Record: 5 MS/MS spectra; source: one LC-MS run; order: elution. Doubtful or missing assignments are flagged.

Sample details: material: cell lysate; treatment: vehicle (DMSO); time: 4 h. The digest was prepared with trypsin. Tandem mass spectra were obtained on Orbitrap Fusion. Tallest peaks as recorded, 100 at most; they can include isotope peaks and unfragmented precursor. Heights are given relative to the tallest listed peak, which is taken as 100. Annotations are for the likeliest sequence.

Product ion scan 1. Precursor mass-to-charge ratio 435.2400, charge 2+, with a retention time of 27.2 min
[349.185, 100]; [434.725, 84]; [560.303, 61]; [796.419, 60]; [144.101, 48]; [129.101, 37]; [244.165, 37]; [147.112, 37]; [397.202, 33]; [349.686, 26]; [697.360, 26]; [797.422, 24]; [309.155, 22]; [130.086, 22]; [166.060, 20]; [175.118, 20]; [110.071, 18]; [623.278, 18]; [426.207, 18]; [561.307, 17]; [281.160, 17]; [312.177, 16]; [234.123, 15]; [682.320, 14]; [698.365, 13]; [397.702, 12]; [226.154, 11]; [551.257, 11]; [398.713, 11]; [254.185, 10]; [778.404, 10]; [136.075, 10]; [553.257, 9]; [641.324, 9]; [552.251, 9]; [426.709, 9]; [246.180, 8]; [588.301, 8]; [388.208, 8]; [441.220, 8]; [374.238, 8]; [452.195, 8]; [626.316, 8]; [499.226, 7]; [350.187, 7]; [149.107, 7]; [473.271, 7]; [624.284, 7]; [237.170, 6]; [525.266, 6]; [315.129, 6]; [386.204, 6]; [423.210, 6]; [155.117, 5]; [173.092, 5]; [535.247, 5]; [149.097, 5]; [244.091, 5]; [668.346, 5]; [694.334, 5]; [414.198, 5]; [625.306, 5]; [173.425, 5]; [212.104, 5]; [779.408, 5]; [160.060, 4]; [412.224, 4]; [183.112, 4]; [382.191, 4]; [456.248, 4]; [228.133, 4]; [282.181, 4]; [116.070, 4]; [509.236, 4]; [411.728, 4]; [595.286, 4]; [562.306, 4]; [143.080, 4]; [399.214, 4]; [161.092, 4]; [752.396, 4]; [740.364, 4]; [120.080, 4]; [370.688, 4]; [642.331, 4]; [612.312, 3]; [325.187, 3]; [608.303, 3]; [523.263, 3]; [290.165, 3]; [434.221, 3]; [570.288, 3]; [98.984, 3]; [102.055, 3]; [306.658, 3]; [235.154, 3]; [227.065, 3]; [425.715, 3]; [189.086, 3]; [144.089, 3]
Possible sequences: not identified

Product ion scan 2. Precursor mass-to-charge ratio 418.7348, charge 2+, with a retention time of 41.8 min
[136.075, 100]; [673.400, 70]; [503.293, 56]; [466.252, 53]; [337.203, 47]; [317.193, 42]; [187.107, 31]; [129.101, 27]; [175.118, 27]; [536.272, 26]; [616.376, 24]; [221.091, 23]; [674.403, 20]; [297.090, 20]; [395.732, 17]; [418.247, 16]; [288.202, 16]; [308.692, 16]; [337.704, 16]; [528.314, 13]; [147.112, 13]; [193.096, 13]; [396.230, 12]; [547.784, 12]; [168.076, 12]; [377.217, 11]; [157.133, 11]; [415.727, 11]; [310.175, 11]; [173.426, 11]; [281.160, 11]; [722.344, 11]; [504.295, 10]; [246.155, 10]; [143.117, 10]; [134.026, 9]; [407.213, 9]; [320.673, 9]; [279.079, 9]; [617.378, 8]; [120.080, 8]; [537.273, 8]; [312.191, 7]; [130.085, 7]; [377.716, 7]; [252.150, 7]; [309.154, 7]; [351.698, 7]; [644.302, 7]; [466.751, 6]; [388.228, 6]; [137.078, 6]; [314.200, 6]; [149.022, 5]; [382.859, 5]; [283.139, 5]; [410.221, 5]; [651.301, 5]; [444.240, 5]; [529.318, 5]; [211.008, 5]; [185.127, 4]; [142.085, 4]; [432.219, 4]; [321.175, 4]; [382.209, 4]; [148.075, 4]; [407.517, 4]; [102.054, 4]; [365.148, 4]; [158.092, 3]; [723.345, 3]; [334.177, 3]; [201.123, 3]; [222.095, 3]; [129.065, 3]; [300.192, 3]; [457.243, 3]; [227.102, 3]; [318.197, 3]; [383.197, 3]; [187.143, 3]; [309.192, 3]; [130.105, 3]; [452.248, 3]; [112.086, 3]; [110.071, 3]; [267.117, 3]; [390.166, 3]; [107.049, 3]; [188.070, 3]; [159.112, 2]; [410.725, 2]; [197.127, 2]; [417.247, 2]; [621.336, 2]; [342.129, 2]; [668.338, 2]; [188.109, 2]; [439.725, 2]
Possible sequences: not identified

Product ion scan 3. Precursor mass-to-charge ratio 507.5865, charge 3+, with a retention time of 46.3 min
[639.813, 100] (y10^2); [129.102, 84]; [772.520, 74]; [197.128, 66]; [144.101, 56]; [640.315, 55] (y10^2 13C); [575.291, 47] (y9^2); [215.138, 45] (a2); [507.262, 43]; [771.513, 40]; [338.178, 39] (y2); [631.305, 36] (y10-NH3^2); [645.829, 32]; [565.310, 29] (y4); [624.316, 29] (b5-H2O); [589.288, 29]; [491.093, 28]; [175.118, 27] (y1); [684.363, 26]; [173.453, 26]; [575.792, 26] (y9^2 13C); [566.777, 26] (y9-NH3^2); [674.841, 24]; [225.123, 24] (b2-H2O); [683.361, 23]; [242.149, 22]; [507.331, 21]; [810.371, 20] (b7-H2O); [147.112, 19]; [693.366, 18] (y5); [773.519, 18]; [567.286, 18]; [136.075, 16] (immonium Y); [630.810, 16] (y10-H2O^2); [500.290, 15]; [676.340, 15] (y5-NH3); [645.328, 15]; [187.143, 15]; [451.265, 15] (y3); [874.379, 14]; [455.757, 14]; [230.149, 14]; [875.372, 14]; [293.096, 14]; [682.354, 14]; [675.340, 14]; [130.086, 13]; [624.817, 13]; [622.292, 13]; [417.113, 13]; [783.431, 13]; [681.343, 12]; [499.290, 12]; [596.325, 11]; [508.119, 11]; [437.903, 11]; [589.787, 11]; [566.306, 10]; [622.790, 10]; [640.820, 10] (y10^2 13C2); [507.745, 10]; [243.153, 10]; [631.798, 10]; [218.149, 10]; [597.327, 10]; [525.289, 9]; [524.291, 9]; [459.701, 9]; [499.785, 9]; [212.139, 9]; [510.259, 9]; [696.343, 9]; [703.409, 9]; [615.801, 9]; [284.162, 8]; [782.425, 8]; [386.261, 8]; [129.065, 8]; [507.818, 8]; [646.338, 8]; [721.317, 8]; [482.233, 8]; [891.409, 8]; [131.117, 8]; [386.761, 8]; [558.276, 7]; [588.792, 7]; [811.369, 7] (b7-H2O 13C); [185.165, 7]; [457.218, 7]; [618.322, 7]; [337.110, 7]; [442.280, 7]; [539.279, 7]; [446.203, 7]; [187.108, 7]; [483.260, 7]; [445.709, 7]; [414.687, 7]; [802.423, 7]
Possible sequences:
- EIENRGEQNIYR 99%
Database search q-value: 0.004
Taxon: Enterocloster hominis
Order not fixed by the main ion series: E1-I2, N4-E7

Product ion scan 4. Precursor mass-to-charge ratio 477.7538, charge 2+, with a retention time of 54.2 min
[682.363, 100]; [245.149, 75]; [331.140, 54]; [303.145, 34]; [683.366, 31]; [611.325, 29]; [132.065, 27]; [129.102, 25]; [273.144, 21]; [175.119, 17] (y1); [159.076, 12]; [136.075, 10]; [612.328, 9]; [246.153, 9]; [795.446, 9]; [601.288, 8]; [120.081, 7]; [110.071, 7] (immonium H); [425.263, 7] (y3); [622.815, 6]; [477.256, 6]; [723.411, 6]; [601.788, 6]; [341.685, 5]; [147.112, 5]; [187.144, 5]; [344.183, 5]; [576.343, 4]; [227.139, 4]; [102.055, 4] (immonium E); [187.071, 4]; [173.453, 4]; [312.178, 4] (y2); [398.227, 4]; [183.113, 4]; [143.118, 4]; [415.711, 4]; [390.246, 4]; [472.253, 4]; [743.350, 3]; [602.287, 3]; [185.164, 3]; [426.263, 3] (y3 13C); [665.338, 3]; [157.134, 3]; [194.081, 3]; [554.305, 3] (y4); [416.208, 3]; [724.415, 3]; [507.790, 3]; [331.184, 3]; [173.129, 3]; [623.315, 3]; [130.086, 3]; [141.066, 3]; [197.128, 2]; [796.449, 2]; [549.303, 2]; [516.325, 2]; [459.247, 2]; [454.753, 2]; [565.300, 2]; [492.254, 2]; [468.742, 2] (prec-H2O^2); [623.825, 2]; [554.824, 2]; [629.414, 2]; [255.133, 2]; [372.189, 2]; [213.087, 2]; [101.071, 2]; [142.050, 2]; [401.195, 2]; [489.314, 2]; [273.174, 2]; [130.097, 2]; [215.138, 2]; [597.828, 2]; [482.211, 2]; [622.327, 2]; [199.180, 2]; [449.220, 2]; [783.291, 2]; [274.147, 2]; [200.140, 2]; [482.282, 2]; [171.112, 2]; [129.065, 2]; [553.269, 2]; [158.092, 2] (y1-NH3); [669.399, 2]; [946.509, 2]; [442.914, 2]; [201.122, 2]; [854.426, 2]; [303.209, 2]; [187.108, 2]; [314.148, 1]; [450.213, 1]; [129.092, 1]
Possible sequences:
- TALDEIHR 50%

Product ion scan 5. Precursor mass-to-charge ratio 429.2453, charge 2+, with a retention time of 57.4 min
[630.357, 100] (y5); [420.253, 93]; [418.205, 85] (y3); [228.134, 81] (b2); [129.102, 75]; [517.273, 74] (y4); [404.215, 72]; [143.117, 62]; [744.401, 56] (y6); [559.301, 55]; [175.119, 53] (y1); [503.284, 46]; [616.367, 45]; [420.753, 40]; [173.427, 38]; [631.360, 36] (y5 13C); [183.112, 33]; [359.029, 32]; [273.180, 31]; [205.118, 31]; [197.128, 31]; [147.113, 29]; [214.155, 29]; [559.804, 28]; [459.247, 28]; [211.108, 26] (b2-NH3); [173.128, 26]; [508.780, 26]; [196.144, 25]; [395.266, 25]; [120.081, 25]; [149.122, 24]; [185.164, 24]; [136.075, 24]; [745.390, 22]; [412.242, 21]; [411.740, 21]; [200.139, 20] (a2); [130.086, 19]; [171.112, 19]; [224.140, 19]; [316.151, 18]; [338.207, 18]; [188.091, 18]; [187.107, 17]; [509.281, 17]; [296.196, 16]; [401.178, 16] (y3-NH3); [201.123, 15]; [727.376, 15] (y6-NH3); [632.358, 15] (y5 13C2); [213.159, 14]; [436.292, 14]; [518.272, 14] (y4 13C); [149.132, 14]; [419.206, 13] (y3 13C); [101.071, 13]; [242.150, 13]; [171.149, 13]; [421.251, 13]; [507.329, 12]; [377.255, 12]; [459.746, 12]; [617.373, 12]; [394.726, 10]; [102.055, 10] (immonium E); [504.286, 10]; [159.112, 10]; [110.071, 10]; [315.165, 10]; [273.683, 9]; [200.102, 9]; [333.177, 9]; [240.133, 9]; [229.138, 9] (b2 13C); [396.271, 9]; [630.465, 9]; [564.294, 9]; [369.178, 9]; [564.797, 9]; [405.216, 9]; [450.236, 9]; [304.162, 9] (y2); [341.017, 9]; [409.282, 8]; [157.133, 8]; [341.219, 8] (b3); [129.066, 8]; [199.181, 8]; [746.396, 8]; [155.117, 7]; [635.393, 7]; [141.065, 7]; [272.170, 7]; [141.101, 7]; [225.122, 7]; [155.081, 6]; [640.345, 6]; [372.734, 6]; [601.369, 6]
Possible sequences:
- LNLVNER 95%
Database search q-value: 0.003
Taxon: [Clostridium] asparagiforme
Order not fixed by the main ion series: none